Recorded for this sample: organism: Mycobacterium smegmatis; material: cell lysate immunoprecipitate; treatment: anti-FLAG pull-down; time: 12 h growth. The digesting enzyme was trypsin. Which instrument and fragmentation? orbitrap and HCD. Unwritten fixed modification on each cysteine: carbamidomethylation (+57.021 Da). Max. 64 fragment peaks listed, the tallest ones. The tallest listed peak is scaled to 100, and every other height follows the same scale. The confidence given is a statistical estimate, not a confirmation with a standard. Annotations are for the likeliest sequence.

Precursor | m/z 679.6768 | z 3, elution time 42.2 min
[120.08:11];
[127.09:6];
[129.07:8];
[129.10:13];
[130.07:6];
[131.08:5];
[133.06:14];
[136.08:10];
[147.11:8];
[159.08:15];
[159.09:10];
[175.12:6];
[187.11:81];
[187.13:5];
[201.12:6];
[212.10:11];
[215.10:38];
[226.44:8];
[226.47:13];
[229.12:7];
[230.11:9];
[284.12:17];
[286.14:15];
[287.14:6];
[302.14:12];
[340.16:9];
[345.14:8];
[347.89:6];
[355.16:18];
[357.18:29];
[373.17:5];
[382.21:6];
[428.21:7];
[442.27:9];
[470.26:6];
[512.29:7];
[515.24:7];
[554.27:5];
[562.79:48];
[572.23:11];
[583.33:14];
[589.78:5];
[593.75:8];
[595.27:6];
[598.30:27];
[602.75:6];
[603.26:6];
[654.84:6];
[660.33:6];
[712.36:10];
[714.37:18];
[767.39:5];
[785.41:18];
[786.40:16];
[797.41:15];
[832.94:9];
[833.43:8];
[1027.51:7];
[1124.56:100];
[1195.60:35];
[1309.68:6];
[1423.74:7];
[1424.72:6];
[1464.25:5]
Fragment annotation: 175.12 is y1 +R, 512.29 is y4 +SLH, 583.33 is y5 +A, 714.37 is y6 +M, 785.41 is y7 +A, 1027.51 is y9 +NQ, 562.79 is y10++ +P, 1195.60 is y11 +A, 598.30 is y11++, 654.84 is y12++ +I, 712.36 is y13++ +D, 797.41 is y15++ +GL, 832.94 is y16++ +A, 215.10 is b2 +DV, 302.14 is b3 +S, 373.17 is b4 +A, 1124.56 is b12, 767.39 is y7-H2O, 554.27 is y10-NH3++, 284.12 is b3-H2O, 355.16 is b4-H2O, 187.11 is a2, 129.07 is int(AG), 131.08 is int(SA-CO), 159.08 is int(SA), 201.12 is int(SL), 212.10 is int(PN), 229.12 is int(LD), 230.11 is int(SAA), 286.14 is int(GLD), 340.16 is int(PNQ), 357.18 is int(AGLD)
Likeliest peptide: DVSAAGLDIAPNQAMASLHR (very high)
Error: -1.2 ppm
Measured neutral mass: 2036.009 Da
Order not shown by the fragments: D1-V2, G6-L7, S17-H19